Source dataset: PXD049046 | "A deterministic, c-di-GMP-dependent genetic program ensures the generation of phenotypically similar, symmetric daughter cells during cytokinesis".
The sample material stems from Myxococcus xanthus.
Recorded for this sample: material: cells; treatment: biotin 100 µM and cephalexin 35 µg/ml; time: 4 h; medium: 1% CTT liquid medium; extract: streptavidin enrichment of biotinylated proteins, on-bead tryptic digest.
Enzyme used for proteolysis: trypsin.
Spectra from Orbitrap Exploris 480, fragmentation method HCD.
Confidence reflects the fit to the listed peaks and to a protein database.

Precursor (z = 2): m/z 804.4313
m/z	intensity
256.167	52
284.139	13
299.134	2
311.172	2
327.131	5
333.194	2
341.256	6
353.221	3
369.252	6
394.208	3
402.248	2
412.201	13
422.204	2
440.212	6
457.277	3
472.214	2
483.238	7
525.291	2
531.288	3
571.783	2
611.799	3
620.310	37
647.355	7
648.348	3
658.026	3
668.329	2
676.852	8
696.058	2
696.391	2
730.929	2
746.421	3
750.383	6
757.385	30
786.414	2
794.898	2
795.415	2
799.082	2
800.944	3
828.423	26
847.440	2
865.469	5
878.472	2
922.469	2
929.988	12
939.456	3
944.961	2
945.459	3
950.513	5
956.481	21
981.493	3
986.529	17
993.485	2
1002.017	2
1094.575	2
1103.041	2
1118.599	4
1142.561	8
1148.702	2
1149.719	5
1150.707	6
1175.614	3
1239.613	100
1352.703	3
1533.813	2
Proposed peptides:
* AALLPWQAPEEVQR (99%)
Mods: none | Formula: C73H114N20O21 | Calculated mass: 1606.8467 Da | Cleavages seen: 8 of 13 | Taxon: Myxococcus xanthus
Matched peaks: 1239.61 is y10, 256.17 is b3, 620.31 is y10 2+, 757.39 is y6, 828.42 is y7, 956.48 is y8, 284.14 is int PW, 412.20 is int PWQ, 1142.56 is y9, 676.85 is y11 2+, 483.24 is int PWQA, 341.26 is a4, 369.25 is b4, 611.80 is y10-NH3 2+, 1352.70 is y11, 531.29 is y4, 939.46 is y8-NH3, 571.78 is y9 2+, 402.25 is y3